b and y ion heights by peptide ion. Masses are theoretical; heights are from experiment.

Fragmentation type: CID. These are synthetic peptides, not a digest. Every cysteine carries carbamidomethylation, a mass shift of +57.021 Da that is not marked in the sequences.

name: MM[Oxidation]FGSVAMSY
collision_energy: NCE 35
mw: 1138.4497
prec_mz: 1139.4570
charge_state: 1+
masses: [400.154, 426.152, 471.191, 483.173, 570.259, 657.291, 669.273, 714.313, 740.311, 861.381, 871.351, 958.383, 1008.417]
heights: [2, 8, 4, 13, 21, 8, 49, 11, 60, 60, 100, 100, 4]
ion: ["y3", "b3", "y4", "b4", "y5", "y6", "b6", "y7", "b7", "y8", "b8", "b9", "y9"]

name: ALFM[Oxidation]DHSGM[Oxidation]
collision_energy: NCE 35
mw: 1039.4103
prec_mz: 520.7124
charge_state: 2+
masses: [166.053, 185.128, 223.075, 310.107, 332.197, 409.679, 428.652, 438.189, 447.166, 479.232, 485.194, 562.193, 594.259, 709.228, 731.318, 818.350, 856.296, 875.372]
heights: [4, 9, 1, 4, 5, 2, 100, 1, 5, 6, 17, 10, 2, 17, 4, 2, 36, 9]
ion: ["y1", "b2", "y2", "y3", "b3", "b7^2+", "y7^2+", "b8^2+", "y4", "b4", "y8^2+", "y5", "b5", "y6", "b6", "b7", "y7", "b8"]

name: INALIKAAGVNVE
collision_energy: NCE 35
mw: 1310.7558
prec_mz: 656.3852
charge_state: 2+
masses: [228.134, 247.129, 299.171, 327.221, 361.172, 362.739, 394.219, 412.255, 460.240, 507.303, 517.262, 525.340, 533.324, 542.822, 582.859, 588.299, 599.843, 659.336, 724.472, 787.431, 795.509, 852.530, 900.515, 951.599, 1013.599, 1065.641, 1084.636, 1164.710]
heights: [7, 9, 23, 2, 26, 3, 1, 27, 5, 1, 29, 32, 42, 1, 100, 9, 2, 2, 16, 51, 72, 11, 44, 93, 16, 26, 17, 4]
ion: ["b2", "y2", "b3", "b6^2+", "y3", "b7^2+", "y8^2+", "b4", "y4", "y10^2+", "y5", "b5", "b11^2+", "y11^2+", "b12^2+", "y6", "y12^2+", "y7", "b7", "y8", "b8", "b9", "y9", "b10", "y10", "b11", "y11", "b12"]

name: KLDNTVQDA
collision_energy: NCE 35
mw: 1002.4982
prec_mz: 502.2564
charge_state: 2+
masses: [205.082, 242.186, 333.140, 336.190, 357.213, 400.219, 432.209, 457.733, 471.256, 533.257, 572.304, 647.299, 671.372, 762.326, 799.431, 914.458]
heights: [45, 4, 39, 5, 9, 13, 11, 85, 21, 7, 13, 6, 84, 4, 100, 7]
ion: ["y2", "b2", "y3", "b6^2+", "b3", "b7^2+", "y4", "b8^2+", "b4", "y5", "b5", "y6", "b6", "y7", "b7", "b8"]

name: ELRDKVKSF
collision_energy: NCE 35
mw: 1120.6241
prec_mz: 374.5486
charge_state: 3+
masses: [304.692, 435.264, 478.780, 480.282, 514.262]
heights: [83, 17, 100, 33, 17]
ion: ["y5^2+", "b7^2+", "b8^2+", "y4", "b4"]

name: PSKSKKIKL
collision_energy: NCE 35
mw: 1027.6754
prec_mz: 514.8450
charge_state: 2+
masses: [185.092, 260.197, 313.187, 358.755, 373.281, 385.250, 400.219, 422.803, 449.298, 466.319, 501.376, 528.314, 629.471, 656.409, 716.503, 769.493, 844.598, 897.588, 931.630]
heights: [2, 10, 6, 5, 3, 2, 6, 12, 100, 20, 7, 4, 3, 5, 15, 14, 6, 2, 6]
ion: ["b2", "y2", "b3", "y6^2+", "y3", "b7^2+", "b4", "y7^2+", "b8^2+", "y8^2+", "y4", "b5", "y5", "b6", "y6", "b7", "y7", "b8", "y8"]

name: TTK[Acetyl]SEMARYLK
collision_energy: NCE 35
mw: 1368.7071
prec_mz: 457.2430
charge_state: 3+
masses: [147.113, 203.103, 373.208, 391.223, 499.260, 555.766, 584.313, 589.283, 612.308, 634.837]
heights: [1, 6, 1, 5, 25, 1, 100, 1, 2, 16]
ion: ["y1", "b2", "b3", "y6^2+", "y8^2+", "b9^2+", "y9^2+", "b5", "b10^2+", "y10^2+"]

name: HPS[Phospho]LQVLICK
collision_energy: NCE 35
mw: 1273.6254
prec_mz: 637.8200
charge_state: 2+
masses: [235.119, 307.143, 316.694, 322.134, 371.668, 380.723, 402.117, 420.228, 428.210, 437.265, 484.752, 515.201, 520.764, 533.312, 564.767, 569.291, 632.380, 643.260, 742.328, 760.439, 855.412, 873.523, 968.497, 1040.521, 1128.527, 1137.574]
heights: [77, 42, 1, 5, 3, 1, 5, 24, 11, 6, 8, 10, 36, 37, 9, 100, 5, 3, 15, 10, 25, 17, 32, 64, 11, 11]
ion: ["b2", "y2", "y5^2+", "b5^2+", "b6^2+", "y6^2+", "b3", "y3", "b7^2+", "y7^2+", "b8^2+", "b4", "y8^2+", "y4", "b9^2+", "y9^2+", "y5", "b5", "b6", "y6", "b7", "y7", "b8", "y8", "b9", "y9"]

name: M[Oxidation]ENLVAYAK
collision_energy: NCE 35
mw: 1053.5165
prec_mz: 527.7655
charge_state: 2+
masses: [218.150, 226.629, 276.163, 277.085, 332.705, 381.213, 389.727, 391.128, 452.250, 454.248, 504.212, 551.319, 603.281, 664.403, 674.318, 778.446, 837.381, 907.488, 908.418]
heights: [31, 2, 3, 26, 1, 52, 2, 24, 92, 3, 39, 62, 24, 42, 15, 100, 25, 14, 15]
ion: ["y2", "y4^2+", "y5^2+", "b2", "y6^2+", "y3", "y7^2+", "b3", "y4", "y8^2+", "b4", "y5", "b5", "y6", "b6", "y7", "b7", "y8", "b8"]

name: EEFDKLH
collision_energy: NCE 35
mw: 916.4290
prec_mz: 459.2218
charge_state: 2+
masses: [156.077, 256.645, 259.092, 269.161, 330.179, 394.701, 397.256, 406.161, 512.283, 521.188, 649.283, 659.351, 762.367, 788.394]
heights: [63, 2, 29, 19, 67, 23, 56, 3, 43, 6, 7, 100, 33, 2]
ion: ["y1", "y4^2+", "b2", "y2", "y5^2+", "y6^2+", "y3", "b3", "y4", "b4", "b5", "y5", "b6", "y6"]

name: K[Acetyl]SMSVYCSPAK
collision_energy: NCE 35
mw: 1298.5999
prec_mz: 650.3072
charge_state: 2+
masses: [218.150, 258.145, 315.203, 389.185, 402.235, 476.217, 521.738, 562.265, 565.254, 575.286, 725.329, 738.349, 824.397, 898.380, 911.429, 985.412, 1042.470, 1129.502, 1153.502]
heights: [1, 18, 8, 20, 19, 11, 4, 24, 1, 13, 100, 4, 35, 4, 65, 3, 57, 12, 10]
ion: ["y2", "b2", "y3", "b3", "y4", "b4", "y9^2+", "y5", "y10^2+", "b5", "y6", "b6", "y7", "b7", "y8", "b8", "y9", "y10", "b10"]

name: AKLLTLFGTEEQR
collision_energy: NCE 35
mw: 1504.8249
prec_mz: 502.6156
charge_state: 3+
masses: [175.119, 200.139, 213.657, 216.614, 281.135, 303.178, 313.223, 320.723, 331.659, 360.170, 394.257, 422.768, 426.307, 432.220, 433.704, 473.292, 527.355, 537.813, 540.770, 561.263, 597.312, 602.335, 640.439, 653.854, 662.310, 666.364, 717.901, 719.332, 787.508, 844.529, 866.400, 945.577]
heights: [6, 23, 4, 6, 13, 23, 10, 10, 17, 38, 37, 13, 44, 52, 65, 44, 21, 33, 60, 48, 10, 15, 100, 29, 21, 8, 4, 56, 42, 12, 12, 4]
ion: ["y1", "b2", "b4^2+", "y3^2+", "y4^2+", "y2", "b3", "b6^2+", "y5^2+", "y6^2+", "b7^2+", "b8^2+", "b4", "y3", "y7^2+", "b9^2+", "b5", "b10^2+", "y9^2+", "y4", "y10^2+", "b11^2+", "b6", "y11^2+", "y5", "b12^2+", "y12^2+", "y6", "b7", "b8", "y7", "b9"]

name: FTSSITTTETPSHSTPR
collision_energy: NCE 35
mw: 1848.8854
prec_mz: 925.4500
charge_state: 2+
masses: [272.172, 373.219, 460.251, 536.271, 556.770, 597.310, 607.294, 637.319, 657.818, 684.342, 714.360, 738.367, 757.876, 781.395, 801.392, 838.394, 839.415, 851.916, 882.443, 968.457, 1011.485, 1069.505, 1112.533, 1213.581, 1314.628, 1390.649, 1427.713, 1477.681, 1578.728, 1601.777]
heights: [1, 6, 9, 4, 3, 7, 3, 3, 13, 13, 9, 1, 9, 100, 16, 3, 3, 7, 64, 3, 45, 4, 48, 45, 88, 10, 6, 9, 9, 3]
ion: ["y2", "y3", "y4", "b5", "y10^2+", "y5", "y11^2+", "b6", "y12^2+", "y6", "y13^2+", "b7", "y14^2+", "y7", "y15^2+", "b16^2+", "b8", "y16^2+", "y8", "b9", "y9", "b10", "y10", "y11", "y12", "b13", "y13", "b14", "b15", "y15"]

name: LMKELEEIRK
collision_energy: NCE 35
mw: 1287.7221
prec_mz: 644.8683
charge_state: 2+
masses: [337.695, 416.298, 458.759, 493.765, 522.806, 571.816, 588.326, 615.353, 674.383, 744.396, 787.467, 873.439, 916.510, 986.523, 1044.605, 1142.624]
heights: [6, 100, 4, 2, 27, 6, 74, 3, 7, 1, 20, 23, 2, 3, 10, 60]
ion: ["y5^2+", "y3", "y7^2+", "b8^2+", "y8^2+", "b9^2+", "y9^2+", "b5", "y5", "b6", "y6", "b7", "y7", "b8", "y8", "b9"]